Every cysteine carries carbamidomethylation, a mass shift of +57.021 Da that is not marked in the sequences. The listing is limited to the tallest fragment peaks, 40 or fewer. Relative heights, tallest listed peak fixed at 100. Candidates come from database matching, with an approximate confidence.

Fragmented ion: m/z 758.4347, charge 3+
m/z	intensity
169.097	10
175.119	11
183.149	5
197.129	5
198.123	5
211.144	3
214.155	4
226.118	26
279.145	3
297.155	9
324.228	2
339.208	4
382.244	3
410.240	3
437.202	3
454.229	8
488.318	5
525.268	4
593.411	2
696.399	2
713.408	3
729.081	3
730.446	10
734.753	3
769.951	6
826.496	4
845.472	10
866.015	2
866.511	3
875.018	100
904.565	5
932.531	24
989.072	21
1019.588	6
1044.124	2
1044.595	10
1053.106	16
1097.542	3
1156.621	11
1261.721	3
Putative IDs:
* APQIDPILLRPVDDLELTVR 0.99
Modifications: none; Bond coverage: 13 of 19; Measured neutral mass: 2272.282 Da; Residues whose order the peaks leave open: L9-R10, P11-D13, L15-E16, L17-V19
What each peak is:
  169.097 b2
  175.119 y1
  183.149 internal PI-CO
  197.129 internal PV
  198.123 internal PQ-CO
  211.144 internal PI
  226.118 internal PQ
  279.145 b3-H2O
  297.155 b3
  324.228 internal PIL
  382.244 a4
  410.240 b4
  454.229 internal PQID
  488.318 y4
  525.268 b5
  593.411 internal PILLR
  713.408 y12++
  730.446 y6
  734.753 y19+++
  769.951 y13++
  826.496 y14++
  845.472 y7
  866.015 y15-H2O++
  866.511 y15-NH3++
  875.018 y15++
  932.531 y16++
  989.072 y17++
  1044.595 y18-NH3++
  1053.106 y18++
  1156.621 y10

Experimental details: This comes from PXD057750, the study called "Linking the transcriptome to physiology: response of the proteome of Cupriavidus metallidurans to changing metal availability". The biological material was derived from Cupriavidus metallidurans CH34. Sample conditions: medium: Tris-buffered mineral salt medium with sodium gluconate. The proteins underwent trypsin digestion. MS/MS on Orbitrap Exploris 480, fragmentation by HCD.